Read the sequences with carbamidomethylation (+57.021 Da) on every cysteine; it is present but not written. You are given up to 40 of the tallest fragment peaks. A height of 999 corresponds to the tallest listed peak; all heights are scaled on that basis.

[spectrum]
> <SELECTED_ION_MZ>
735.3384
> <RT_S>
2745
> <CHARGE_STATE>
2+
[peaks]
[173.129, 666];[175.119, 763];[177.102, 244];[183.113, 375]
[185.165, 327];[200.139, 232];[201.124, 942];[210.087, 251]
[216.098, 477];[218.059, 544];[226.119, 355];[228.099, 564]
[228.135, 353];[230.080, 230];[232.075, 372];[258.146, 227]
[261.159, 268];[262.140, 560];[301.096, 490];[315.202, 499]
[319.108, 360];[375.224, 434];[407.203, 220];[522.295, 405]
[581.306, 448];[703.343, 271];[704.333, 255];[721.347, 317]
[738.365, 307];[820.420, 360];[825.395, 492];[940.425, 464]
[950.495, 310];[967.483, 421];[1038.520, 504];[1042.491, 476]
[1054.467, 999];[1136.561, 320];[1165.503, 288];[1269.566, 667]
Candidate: VTSQNDSSEFLDK
Match confidence: high
Modifications: none | Calculated monoisotopic mass: 1468.6682 Da | Precursor error: -4.0 ppm | Backbone bonds with an ion: 8 of 12 | Stretches of unproven order: V1-T2, S3-Q4, S8-E9, D12-K13
Marked peaks: 1054.467 = y9, 201.124 = b2, 1269.566 = y11, 173.129 = a2, 262.140 = y2, 825.395 = y7, 216.098 = internal SQ, 940.425 = y8, 375.224 = y3, 522.295 = y4, 183.113 = b2-H2O, 721.347 = y6-NH3, 738.365 = y6, 1165.503 = y10-NH3, 261.159 = internal FL

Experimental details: The digestion used trypsin. Recorded on Q Exactive.